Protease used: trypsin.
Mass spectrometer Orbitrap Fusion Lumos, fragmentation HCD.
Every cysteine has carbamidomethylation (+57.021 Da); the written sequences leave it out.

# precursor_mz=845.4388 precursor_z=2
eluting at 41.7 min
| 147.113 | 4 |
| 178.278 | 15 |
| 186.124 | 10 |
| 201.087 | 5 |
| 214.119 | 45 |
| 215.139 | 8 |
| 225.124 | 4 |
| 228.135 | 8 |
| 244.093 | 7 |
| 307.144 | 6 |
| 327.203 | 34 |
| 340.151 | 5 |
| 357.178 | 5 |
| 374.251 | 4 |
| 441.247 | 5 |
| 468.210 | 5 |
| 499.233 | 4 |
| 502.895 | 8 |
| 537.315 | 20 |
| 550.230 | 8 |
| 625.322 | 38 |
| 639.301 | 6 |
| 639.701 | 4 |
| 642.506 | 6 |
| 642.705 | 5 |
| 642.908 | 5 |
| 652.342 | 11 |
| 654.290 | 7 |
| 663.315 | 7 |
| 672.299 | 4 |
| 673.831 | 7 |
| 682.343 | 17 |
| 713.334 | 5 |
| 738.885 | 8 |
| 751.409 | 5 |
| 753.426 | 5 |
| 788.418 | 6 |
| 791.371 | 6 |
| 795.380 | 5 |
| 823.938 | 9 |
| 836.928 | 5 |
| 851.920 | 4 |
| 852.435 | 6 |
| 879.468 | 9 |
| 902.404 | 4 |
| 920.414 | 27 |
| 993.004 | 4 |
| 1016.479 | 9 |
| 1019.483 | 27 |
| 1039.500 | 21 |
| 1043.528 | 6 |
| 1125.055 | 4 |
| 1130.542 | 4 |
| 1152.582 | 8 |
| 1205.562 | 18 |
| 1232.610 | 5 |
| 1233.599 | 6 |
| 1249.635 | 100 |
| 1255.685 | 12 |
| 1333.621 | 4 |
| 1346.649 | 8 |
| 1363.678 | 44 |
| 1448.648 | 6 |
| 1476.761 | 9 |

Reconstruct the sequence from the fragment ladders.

The precursor appears at m/z 845.4388 with charge 2+; its neutral mass is 1688.863 Da.

The y-ion series, read from the C-terminus, with a start of 19.018 (water plus a proton):
y1 147.113: +128.095 = K
y3 374.251: +227.138 = possibly A + R, or L/I + N, or Q + V (order not shown)
y4 537.315: +163.064 = Y
y5 652.342: +115.027 = D
y6 751.409: +99.067 = V
y7 879.468: +128.059 = Q
y8 1039.500: +160.032 = C(+57.02)
y9 1152.582: +113.082 = L/I
y10 1249.635: +97.053 = P
y11 1363.678: +114.043 = N
y12 1476.761: +113.083 = L/I
Last y -> MH+ (whole peptide): 213.11 = possibly G + R, or N + V (order not shown)

We read the b series from the N-terminus, starting from a proton (1.007):
b2 214.119: +213.112 = possibly G + R, or N + V (order not shown)
b3 327.203: +113.084 = L/I
b4 441.247: +114.044 = N

So far the sequence reads (213.112 Da)LNPLCQVDY(227.138 Da)K, with masses in place of the unread parts. I and L are not distinguished.

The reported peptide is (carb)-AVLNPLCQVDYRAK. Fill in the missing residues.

213.112: (carb)-AV, 213.111 by calculation
227.138: RA, 227.138 by calculation
Total: 1688.867 Da calculated, 1688.863 Da from the precursor.

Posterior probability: 0.85
Annotated peaks:
mz,ion
147.113,y1
186.124,a2
214.119,b2
228.135,internal-LN
327.203,b3
374.251,y3
441.247,b4
499.233,internal-PLCQ
537.315,y4
625.322,y10^2+
652.342,y5
673.831,y11-17^2+
682.343,y11^2+
713.334,internal-PLCQVD
738.885,y12^2+
751.409,y6
788.418,y13^2+
836.928,parent-17^2+
879.468,y7
1039.500,y8
1152.582,y9
1232.610,y10-17
1249.635,y10
1346.649,y11-17
1363.678,y11
1476.761,y12